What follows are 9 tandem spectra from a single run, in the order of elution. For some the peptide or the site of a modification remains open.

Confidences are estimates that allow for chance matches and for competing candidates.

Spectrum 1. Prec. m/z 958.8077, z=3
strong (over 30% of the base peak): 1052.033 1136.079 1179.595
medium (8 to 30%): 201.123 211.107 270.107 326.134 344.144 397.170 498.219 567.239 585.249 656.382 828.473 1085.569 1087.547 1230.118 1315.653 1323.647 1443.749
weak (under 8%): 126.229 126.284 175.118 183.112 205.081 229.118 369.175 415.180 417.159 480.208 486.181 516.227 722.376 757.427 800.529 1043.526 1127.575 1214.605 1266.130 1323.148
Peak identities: {"175.118": "y1", "656.382": "y6", "757.427": "y7", "828.473": "y8", "1085.569": "y11", "1214.605": "y12", "1315.653": "y13", "1443.749": "y14", "722.376": "y14 2+", "1052.033": "y21 2+", "1087.547": "y22 2+", "1136.079": "y23 2+", "1179.595": "y24 2+", "1230.118": "y25 2+", "1323.148": "y27 2+", "229.118": "b2", "344.144": "b3", "415.180": "b4", "516.227": "b5", "1043.526": "y21-NH3 2+", "1127.575": "y23-NH3 2+", "211.107": "b2-H2O", "326.134": "b3-H2O", "397.170": "b4-H2O", "498.219": "b5-H2O", "585.249": "b6-H2O", "201.123": "a2", "1323.647": "y27 2+ iso1"}
Proposed sequence: EVDATSPAPSTSSTVKTEGAEATPGAQKR via the M+1 peak
Est. probability: 99%
Calculated monoisotopic mass: 2872.4050 Da | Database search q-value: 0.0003 | Protein's organism: Homo sapiens | Measured neutral mass: 2873.401 Da (M+1 peak)

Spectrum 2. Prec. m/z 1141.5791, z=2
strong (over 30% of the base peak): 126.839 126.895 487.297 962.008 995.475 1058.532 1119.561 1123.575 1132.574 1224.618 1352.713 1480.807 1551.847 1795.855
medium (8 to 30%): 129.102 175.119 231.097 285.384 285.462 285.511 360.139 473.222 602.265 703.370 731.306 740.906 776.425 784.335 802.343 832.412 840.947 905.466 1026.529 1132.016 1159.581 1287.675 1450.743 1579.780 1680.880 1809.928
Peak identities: {"175.119": "y1", "487.297": "y4", "703.370": "y6", "832.412": "y7", "995.475": "y8", "1123.575": "y9", "1224.618": "y10"}
Proposed sequence: ANTEVAQWRTKYETDAIQR via the M+2 peak
Est. probability: 90%
Calculated monoisotopic mass: 2279.1295 Da | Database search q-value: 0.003 | Protein's organism: Homo sapiens | Measured neutral mass: 2281.144 Da (M+2 peak)

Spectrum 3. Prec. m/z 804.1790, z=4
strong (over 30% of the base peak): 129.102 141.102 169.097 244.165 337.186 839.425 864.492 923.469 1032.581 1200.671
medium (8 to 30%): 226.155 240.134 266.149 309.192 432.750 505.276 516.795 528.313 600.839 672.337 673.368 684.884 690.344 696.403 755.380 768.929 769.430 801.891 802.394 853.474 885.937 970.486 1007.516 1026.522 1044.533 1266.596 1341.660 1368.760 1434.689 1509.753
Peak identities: {"244.165": "y2", "690.344": "y6", "1044.533": "y9", "1341.660": "y12", "1509.753": "y14", "755.380": "y14 2+", "839.425": "y16 2+", "923.469": "y18 2+", "1007.516": "y20 2+", "528.313": "b5", "696.403": "b7", "864.492": "b9", "432.750": "b9 2+", "1032.581": "b11", "516.795": "b11 2+", "1200.671": "b13", "600.839": "b13 2+", "1368.760": "b15", "684.884": "b15 2+", "768.929": "b17 2+", "129.102": "y1-H2O", "226.155": "y2-H2O", "672.337": "y6-H2O", "1026.522": "y9-H2O", "240.134": "b2-H2O", "141.102": "int(PA-CO)", "169.097": "int(PA)", "266.149": "int(PAP)", "337.186": "int(PAPA)", "505.276": "int(PAPAPA)", "769.430": "b17 2+ iso1"}
Proposed sequence: KEAAKPAPAPAPAPAPAPAPAPEAPKEP[+15.9949]AFDPK
Est. probability: 35%
Other contenders: something else (prob. 65%)
Measured neutral mass: 3212.687 Da

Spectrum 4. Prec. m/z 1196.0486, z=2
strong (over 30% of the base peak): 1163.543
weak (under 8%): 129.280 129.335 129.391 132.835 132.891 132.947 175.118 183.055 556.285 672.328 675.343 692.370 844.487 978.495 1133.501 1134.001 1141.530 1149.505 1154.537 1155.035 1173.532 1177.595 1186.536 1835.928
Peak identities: {"175.118": "y1", "692.370": "y6", "978.495": "y10", "1177.595": "y12", "675.343": "y6-NH3", "1149.505": "b9-CH4SO", "1163.543": "precursor-CH4SO 2+", "1186.536": "precursor-H2O 2+"}
Proposed sequence: TYQVM[+15.9949]REC[+57.0215]EQAGSAAPSVFSR via the M+1 peak
Est. probability: 60%
Other contenders: something else (prob. 40%)
Measured neutral mass: 2390.083 Da (M+1 peak)

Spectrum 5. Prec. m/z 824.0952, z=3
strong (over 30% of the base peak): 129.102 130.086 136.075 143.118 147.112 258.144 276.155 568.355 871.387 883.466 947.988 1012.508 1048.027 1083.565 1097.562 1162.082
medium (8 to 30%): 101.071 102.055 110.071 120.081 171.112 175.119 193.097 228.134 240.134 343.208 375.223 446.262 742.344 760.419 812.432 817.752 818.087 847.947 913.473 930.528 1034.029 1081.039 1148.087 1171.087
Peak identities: {"147.112": "y1", "276.155": "y2", "375.223": "y3", "446.262": "y4", "913.473": "b8", "812.432": "b14 2+", "847.947": "b15 2+", "883.466": "b16 2+", "947.988": "b17 2+", "1012.508": "b18 2+", "1048.027": "b19 2+", "1097.562": "b20 2+", "1162.082": "b21 2+", "129.102": "y1-H2O", "130.086": "y1-NH3", "258.144": "y2-H2O", "817.752": "precursor-H2O 3+", "818.087": "precursor-NH3 3+", "143.118": "int(AV-CO)", "171.112": "int(AV)", "101.071": "imm. Q", "102.055": "imm. E"}
Proposed sequence: SLRGQLEEQGRQLQAAEEAVEK via the M+1 peak
Est. probability: 90%
Calculated monoisotopic mass: 2468.2619 Da | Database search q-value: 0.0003 | Protein's organism: Homo sapiens | Measured neutral mass: 2469.264 Da (M+1 peak)

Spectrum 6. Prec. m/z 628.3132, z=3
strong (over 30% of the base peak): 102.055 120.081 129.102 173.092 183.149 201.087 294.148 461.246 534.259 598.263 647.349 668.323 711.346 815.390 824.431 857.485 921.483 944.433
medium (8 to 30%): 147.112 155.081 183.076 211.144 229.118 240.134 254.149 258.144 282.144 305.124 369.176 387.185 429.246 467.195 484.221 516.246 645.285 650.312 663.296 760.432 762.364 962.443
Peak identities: {"147.112": "y1", "294.148": "y2", "484.221": "y3", "598.263": "y4", "711.346": "y5", "824.431": "y6", "921.483": "y7", "461.246": "y7 2+", "201.087": "b2", "962.443": "b8", "129.102": "y1-H2O", "467.195": "y3-NH3", "647.349": "y5-CH4SO", "760.432": "y6-CH4SO", "857.485": "y7-CH4SO", "429.246": "y7-CH4SO 2+", "183.076": "b2-H2O", "282.144": "b3-H2O", "668.323": "b6-H2O", "815.390": "b7-H2O", "944.433": "b8-H2O", "102.055": "a1", "173.092": "a2", "183.149": "int(PL-CO)", "211.144": "int(PL)", "229.118": "int(VE)", "240.134": "int(EK-H2O)", "258.144": "int(EK)", "305.124": "int(NW[+3.9949])", "369.176": "int(EKE-H2O)", "387.185": "int(EKE)", "120.081": "imm. F"}
Proposed sequence: EAVEKEFEPLLNW[+3.9949]M[+15.9949]K
Est. probability: 90%
Calculated monoisotopic mass: 1881.9183 Da | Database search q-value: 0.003 | Protein's organism: Homo sapiens | Measured neutral mass: 1881.918 Da

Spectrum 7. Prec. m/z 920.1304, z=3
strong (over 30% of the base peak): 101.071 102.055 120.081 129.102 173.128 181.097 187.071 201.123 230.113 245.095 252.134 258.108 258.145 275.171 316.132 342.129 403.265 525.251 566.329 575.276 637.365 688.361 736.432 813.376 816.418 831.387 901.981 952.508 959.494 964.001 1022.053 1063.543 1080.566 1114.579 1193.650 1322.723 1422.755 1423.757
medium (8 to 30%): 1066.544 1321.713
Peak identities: {"275.171": "y2", "403.265": "y3", "566.329": "y4", "637.365": "y5", "736.432": "y6", "952.508": "y8", "1080.566": "y9", "1193.650": "y10", "1321.713": "y11", "1422.755": "y12", "245.095": "b2", "316.132": "b3", "831.387": "b8", "129.102": "y1-H2O", "258.145": "y2-NH3", "1063.543": "y9-NH3", "181.097": "b2-CH4SO", "252.134": "b3-CH4SO", "813.376": "b8-H2O", "173.128": "int(VT-CO)", "187.071": "int(GE)", "201.123": "int(VT)", "230.113": "int(TQ)", "258.108": "int(AGE)", "101.071": "imm. Q", "102.055": "imm. E", "120.081": "imm. F", "1322.723": "y11 iso1", "1423.757": "y12 iso1"}
Proposed sequence: M[+15.9949]PATIDSVFAGEVTQLQSEVAYKQK via the M+2 peak
Est. probability: 95%
Calculated monoisotopic mass: 2755.3738 Da | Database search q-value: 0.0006 | Protein's organism: Homo sapiens | Measured neutral mass: 2757.369 Da (M+2 peak)

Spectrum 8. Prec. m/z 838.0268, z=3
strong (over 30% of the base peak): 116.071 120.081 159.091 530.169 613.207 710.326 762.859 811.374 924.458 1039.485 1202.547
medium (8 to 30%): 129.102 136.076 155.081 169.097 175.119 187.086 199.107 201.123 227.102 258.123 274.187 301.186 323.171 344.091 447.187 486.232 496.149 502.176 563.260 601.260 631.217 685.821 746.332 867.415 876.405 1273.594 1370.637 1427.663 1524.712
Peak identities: {"175.119": "y1", "274.187": "y2", "563.260": "y4", "710.326": "y5", "811.374": "y6", "924.458": "y7", "1039.485": "y8", "1202.547": "y9", "1273.594": "y10", "1370.637": "y11", "685.821": "y11 2+", "1427.663": "y12", "1524.712": "y13", "762.859": "y13 2+", "344.091": "b3", "530.169": "b4", "631.217": "b5", "613.207": "b5-H2O", "502.176": "a4", "155.081": "int(PG)", "169.097": "int(PA)", "199.107": "int(PE-CO)", "227.102": "int(PE)", "258.123": "int(AW)", "323.171": "int(PGPA)", "447.187": "int(PAYD)", "486.232": "int(PGPAY)", "601.260": "int(PGPAYD)", "120.081": "imm. F", "136.076": "imm. Y", "159.091": "imm. W"}
Proposed sequence: C[+39.9949]EAWTMPEPGPAYDLTFC[+57.0215]EVR
Est. probability: 70%
Other contenders: something else (prob. 30%)
Measured neutral mass: 2511.059 Da

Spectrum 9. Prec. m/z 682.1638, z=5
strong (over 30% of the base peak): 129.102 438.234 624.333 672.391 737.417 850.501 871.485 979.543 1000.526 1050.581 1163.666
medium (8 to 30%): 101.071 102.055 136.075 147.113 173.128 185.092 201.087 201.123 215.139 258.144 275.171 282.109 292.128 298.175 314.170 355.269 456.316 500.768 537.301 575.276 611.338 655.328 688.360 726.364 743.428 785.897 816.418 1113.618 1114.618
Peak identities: {"147.113": "y1", "275.171": "y2", "438.234": "y3", "537.301": "y4", "624.333": "y5", "737.417": "y6", "850.501": "y7", "979.543": "y8", "1050.581": "y9", "1163.666": "y10", "355.269": "b3", "456.316": "b4", "672.391": "b6", "743.428": "b7", "871.485": "b8", "1000.526": "b9", "500.768": "b9 2+", "1113.618": "b10", "129.102": "y1-H2O", "258.144": "y2-NH3", "785.897": "b15-H2O 2+", "173.128": "int(SI-CO)", "185.092": "int(PS)", "201.087": "int(EA)", "201.123": "int(SI)", "215.139": "int(IT)", "292.128": "int(YQ)", "298.175": "int(PSI)", "314.170": "int(IAE)", "611.338": "int(PSIIAE)", "101.071": "imm. Q", "102.055": "imm. E", "136.075": "imm. Y", "1114.618": "b10 iso1"}
Proposed sequence: KIITSEAQELGDTTTLEDPSIIAEILSVYQK via the M+1 peak
Est. probability: 99%
Calculated monoisotopic mass: 3404.7814 Da | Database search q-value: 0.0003 | Protein's organism: Homo sapiens | Measured neutral mass: 3405.783 Da (M+1 peak)

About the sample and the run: The sample was prepared from Homo sapiens. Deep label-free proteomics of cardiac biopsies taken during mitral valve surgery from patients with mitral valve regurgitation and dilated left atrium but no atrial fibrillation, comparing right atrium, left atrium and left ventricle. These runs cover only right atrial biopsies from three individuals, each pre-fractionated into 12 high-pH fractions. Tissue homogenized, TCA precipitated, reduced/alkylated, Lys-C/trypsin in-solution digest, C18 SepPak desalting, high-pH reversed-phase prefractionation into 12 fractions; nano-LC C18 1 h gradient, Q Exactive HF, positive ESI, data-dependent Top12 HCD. Conditions of this sample: material: right atrium biopsy; clinical group: mitral valve regurgitation; fraction: 3. Proteins were cut into peptides with trypsin. Frag. method: HCD.